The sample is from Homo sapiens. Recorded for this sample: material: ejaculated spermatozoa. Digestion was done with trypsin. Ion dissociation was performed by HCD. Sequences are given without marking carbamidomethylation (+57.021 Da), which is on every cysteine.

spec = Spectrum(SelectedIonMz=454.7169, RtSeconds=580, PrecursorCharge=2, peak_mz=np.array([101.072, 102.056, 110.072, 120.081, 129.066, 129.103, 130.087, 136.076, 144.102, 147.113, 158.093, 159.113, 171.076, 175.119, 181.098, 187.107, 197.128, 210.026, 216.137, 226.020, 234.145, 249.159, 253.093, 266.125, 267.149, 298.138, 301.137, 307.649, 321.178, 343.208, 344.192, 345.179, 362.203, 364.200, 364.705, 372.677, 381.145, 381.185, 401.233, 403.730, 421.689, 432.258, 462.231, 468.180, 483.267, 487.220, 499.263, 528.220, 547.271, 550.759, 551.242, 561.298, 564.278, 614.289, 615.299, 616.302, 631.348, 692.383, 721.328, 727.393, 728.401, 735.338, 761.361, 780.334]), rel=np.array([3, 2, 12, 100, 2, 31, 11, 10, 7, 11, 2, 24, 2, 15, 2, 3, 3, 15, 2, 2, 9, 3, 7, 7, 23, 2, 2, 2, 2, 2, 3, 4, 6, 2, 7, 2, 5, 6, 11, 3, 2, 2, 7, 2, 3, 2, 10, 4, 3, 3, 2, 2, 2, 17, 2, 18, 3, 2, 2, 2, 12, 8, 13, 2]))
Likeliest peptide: FFDHQSK
ID confidence: high
Mods: none; Mass error: +0.5 ppm; Share of listed intensity explained: 57%; Bonds covered: 6 of 6; Measured neutral mass: 907.419 Da; Order not fixed by the main ion series: none
Fragment matches: 101.07 immonium Q; 110.07 immonium H; 120.08 immonium F; 129.10 y(1)-H2O; 130.09 y(1)-NH3; 147.11 y(1); 216.14 y(2)-H2O; 234.15 y(2); 253.09 int. DH; 266.13 int. HQ; 267.15 a(2); 307.65 y(5)²⁺; 344.19 y(3)-H2O; 345.18 y(3)-NH3; 362.20 y(3); 381.19 y(6)²⁺; 499.26 y(4); 528.22 int. FDHQ; 614.29 y(5); 761.36 y(6)